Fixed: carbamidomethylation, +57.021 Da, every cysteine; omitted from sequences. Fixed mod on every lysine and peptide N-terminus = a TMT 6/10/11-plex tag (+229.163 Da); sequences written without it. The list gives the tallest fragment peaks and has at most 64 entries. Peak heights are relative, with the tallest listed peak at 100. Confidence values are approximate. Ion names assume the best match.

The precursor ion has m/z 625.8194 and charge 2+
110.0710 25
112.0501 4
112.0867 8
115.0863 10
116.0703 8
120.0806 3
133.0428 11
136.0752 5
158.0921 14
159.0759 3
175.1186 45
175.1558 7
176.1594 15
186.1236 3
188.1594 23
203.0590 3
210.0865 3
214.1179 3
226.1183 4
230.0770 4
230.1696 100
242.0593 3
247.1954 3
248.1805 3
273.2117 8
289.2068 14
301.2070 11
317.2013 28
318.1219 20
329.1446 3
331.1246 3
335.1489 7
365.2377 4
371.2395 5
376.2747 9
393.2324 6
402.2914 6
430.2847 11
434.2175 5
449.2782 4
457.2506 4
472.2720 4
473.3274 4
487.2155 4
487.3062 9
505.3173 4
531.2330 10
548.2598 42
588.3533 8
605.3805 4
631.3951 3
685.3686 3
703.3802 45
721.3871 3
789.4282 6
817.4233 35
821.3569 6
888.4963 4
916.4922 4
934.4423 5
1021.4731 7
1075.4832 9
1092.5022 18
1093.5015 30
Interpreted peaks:
175.1186,y1
335.1489,y2
434.2175,y3
548.2598,y4
821.3569,y7
934.4423,y8
317.2013,b1
430.2847,b2
487.3062,b3
588.3533,b4
703.3802,b5
817.4233,b6
916.4922,b7
158.0921,y1-17
318.1219,y2-17
531.2330,y4-17
685.3686,b5-18
289.2068,a1
402.2914,a2
789.4282,a6
888.4963,a7
159.0759,int. GT
186.1236,int. NV-28
214.1179,int. NV
230.0770,int. DN
329.1446,int. DNV
331.1246,int. TDN
112.0867,immonium R-17
133.0428,immonium C(cam)
230.1696,intact tag
Candidate: SIGTDNVCR
Confidence in the match: near certain
Close rivals: none
PTMs: only the fixed ones | Theoretical neutral mass: 1249.6288 Da | Precursor error: -3.6 ppm | Bond coverage: 8 of 8 | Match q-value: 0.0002 | Precursor neutral mass: 1249.624 Da | Residues the ladder does not order: none

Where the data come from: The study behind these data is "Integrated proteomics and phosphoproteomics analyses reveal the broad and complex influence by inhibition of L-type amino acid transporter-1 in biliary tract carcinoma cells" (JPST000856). The sample material stems from Homo sapiens. Conditions of this sample: strain: KKU-100; material: biliary tract cancer cells; extract: whole proteome. For digestion, trypsin was used. Data were collected on Q Exactive.